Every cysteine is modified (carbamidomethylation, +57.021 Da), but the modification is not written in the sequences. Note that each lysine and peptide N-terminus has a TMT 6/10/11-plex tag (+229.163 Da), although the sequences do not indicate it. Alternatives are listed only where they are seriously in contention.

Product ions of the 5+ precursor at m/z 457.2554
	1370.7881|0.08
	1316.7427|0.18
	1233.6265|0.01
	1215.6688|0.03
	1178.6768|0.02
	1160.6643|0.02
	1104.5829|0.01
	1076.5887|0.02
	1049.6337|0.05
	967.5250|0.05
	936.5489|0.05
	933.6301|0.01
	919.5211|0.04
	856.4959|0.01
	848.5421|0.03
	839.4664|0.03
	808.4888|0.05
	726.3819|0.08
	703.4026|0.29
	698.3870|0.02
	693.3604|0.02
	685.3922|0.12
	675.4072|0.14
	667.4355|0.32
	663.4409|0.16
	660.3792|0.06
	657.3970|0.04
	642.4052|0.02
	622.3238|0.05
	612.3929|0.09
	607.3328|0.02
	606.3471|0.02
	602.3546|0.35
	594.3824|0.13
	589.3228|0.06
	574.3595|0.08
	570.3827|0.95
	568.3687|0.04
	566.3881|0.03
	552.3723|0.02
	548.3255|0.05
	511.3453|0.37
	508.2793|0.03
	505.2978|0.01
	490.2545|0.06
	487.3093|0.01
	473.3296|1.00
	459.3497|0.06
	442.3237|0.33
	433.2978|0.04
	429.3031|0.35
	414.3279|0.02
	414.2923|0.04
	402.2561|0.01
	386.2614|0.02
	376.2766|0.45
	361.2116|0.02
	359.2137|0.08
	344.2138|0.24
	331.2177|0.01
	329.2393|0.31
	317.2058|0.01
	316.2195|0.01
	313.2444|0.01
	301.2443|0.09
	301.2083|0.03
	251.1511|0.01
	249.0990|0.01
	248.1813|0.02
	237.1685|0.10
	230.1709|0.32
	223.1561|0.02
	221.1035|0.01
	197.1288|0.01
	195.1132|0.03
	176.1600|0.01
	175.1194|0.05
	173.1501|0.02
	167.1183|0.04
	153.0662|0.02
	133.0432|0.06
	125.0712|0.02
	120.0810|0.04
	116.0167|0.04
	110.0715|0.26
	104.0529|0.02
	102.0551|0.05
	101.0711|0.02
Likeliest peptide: EMVHLQHELQFKER (confidence 90%)
Mods: only the fixed ones; Error: -0.0 ppm; Share of listed intensity explained: 17%; Bonds covered: 12 of 13; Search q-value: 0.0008; Species: Homo sapiens
Assignments: 101.07: Q immonium, 102.06: E immonium, 104.05: M immonium, 110.07: H immonium, 120.08: F immonium, 175.12: y1, 230.17: whole tag, 331.22: y3^2, 359.21: b1, 490.25: b2, 589.32: b3, 698.39: a4, 726.38: b4, 808.49: y4, 839.47: b5, 919.52: y5-NH3, 936.55: y5, 967.53: b6, 1049.63: y6, 1076.59: a7, 1104.58: b7, 1160.66: y7-H2O, 1178.68: y7, 1233.63: b8

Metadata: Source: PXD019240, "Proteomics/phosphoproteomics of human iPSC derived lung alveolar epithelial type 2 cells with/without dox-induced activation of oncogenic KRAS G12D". Material from Homo sapiens was analysed. The peptides result from digestion with trypsin. Analysis was carried out on Q Exactive HF-X. Fragment peaks have been charge-reduced to 1+ wherever their charge could be determined.